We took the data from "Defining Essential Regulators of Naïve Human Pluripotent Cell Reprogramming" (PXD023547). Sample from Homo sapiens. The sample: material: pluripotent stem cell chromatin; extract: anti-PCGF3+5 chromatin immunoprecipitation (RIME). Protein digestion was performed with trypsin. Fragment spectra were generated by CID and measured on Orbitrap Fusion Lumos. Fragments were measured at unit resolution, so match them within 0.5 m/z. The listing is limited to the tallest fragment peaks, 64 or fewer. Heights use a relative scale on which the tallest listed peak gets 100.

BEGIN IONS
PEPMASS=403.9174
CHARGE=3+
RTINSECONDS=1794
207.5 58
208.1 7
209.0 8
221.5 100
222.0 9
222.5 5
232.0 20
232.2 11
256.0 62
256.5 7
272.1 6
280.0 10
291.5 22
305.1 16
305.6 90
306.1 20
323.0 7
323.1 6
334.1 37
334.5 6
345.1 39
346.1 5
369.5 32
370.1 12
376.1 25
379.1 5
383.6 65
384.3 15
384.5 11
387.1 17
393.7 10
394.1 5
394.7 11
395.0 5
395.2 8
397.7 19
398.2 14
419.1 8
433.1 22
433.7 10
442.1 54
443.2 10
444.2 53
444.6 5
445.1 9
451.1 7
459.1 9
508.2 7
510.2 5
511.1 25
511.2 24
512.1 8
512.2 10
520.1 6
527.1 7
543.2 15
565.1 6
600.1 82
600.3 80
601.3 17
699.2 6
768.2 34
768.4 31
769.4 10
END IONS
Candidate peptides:
  (+304.21)-HS(-18.01)VGVVIGR - 90%
Precursor mass error: -0.9 ppm
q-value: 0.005
Protein: Far upstream element-binding protein 2 (KHSRP, Q92945)
Organism: Homo sapiens
Neutral mass: 1208.730 Da
Peak labels:
m/z 232.0: y2+
m/z 345.1: y3+
m/z 444.2: y4+
m/z 543.2: y5+
m/z 272.1: y5++
m/z 600.1: y6+
m/z 699.2: y7+
m/z 768.2: y8+
m/z 442.1: b1+
m/z 221.5: b1++
m/z 511.1: b2+
m/z 256.0: b2++
m/z 305.6: b3++
m/z 334.1: b4++
m/z 383.6: b5++
m/z 433.1: b6++
m/z 443.2: b1+ M+1